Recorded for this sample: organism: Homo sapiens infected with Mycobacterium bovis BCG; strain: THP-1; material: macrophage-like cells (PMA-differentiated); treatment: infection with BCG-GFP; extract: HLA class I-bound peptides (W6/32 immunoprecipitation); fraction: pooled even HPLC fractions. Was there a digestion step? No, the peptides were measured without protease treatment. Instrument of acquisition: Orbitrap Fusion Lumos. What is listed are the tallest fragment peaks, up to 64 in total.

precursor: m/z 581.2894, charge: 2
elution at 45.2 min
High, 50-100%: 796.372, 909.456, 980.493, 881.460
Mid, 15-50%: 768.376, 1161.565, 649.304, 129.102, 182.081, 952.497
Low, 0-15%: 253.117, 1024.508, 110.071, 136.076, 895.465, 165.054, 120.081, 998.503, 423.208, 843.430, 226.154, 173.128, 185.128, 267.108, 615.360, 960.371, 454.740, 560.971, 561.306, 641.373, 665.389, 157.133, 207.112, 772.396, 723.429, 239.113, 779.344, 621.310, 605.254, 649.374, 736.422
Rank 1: HERPEFIAY (confidence 0.99)
PTMs: none; Elemental formula: C54H76N14O15; Cleavages seen: 7 of 8; Protein match: Cytochrome c oxidase subunit 6A1, mitochondrial (COX6A1, P12074); Neutral mass: 1160.564 Da
Peak labels:
immonium H	110.071
immonium F	120.081
immonium Y	136.076
IA-CO internal	157.133
y1+	182.081
IA internal	185.128
a2+	239.113
y2+	253.117
b2+	267.108
b3+	423.208
a5+	621.310
b5+	649.304
a6+	768.376
b6-NH3+	779.344
b6+	796.372
a7+	881.460
y7+	895.465
b7+	909.456
a8+	952.497
b8+	980.493
y8+	1024.508
parent+	1161.565